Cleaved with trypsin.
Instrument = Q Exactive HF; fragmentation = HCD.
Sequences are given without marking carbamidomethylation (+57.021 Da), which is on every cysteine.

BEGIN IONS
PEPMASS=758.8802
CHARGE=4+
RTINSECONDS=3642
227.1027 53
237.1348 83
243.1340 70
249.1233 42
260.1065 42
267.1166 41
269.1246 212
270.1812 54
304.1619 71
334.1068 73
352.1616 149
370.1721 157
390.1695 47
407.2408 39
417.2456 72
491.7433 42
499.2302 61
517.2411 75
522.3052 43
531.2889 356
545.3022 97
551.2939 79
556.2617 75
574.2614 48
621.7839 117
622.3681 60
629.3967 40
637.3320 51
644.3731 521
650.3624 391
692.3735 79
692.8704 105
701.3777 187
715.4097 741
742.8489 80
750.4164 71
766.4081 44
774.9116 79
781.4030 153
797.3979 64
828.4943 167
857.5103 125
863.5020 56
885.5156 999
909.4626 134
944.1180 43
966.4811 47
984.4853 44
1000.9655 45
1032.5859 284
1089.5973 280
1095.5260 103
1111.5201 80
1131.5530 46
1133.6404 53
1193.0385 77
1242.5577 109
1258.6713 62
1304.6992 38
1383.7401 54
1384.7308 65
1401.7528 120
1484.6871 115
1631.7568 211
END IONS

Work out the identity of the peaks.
[(304.1619, "y2"), (417.2456, "y3"), (531.2889, "y4"), (644.3731, "y5"), (715.4097, "y6"), (828.4943, "y7"), (885.5156, "y8"), (1032.5859, "y9"), (1133.6404, "y10"), (1304.6992, "y12"), (1401.7528, "y13"), (701.3777, "y13++"), (774.9116, "y14++"), (237.1348, "b2"), (407.2408, "b4"), (551.2939, "b6"), (650.3624, "b7"), (781.4030, "b8"), (909.4626, "b9"), (966.4811, "b10"), (1095.5260, "b11"), (1242.5577, "b12"), (621.7839, "b12++"), (1484.6871, "b14"), (742.8489, "b14++"), (1631.7568, "b15"), (1000.9655, "b19++"), (1383.7401, "y13-H2O"), (1384.7308, "y13-NH3"), (692.3735, "y13-H2O++"), (692.8704, "y13-NH3++"), (622.3681, "a7"), (243.1340, "int. LE"), (249.1233, "int. TF"), (260.1065, "int. MQ"), (269.1246, "int. PGN"), (334.1068, "int. GEM[Oxidation]"), (370.1721, "int. PGNT"), (390.1695, "int. EM[Oxidation]L"), (517.2411, "int. PGNTF"), (574.2614, "int. PGNTFG")]

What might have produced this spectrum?
#1 VHGLSGVMQGEM[Oxidation]LEFPGNTFGLALNLER | fairly high, 95%
#2 VHGLSGVM[Oxidation]QGEMLEFPGNTFGLALNLER | very low, 5%

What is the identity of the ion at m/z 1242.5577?
Assignment for m/z 1242.5577: b12, i.e. the first 12 residues (VHGLSGVMQGEM), charge 1+.

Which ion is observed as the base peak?
m/z 885.5156 is due to y8, that is, the last 8 residues (GLALNLER), charge 1+.